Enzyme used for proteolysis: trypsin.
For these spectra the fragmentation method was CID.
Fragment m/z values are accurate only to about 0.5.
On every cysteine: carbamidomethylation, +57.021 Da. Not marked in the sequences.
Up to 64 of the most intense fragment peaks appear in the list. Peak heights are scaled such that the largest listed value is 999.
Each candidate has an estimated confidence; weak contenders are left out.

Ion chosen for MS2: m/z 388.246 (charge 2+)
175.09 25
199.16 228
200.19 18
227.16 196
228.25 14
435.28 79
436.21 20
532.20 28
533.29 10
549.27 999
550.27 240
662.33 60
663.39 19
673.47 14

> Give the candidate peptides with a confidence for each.
IILGFGR
Assignment confidence: 0.99

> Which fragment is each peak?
{"549.27": "y5", "550.27": "y5+i", "199.16": "a2", "227.16": "b2", "662.33": "y6", "532.20": "y5-17", "175.09": "y1", "663.39": "y6+i", "533.29": "y5-17+i"}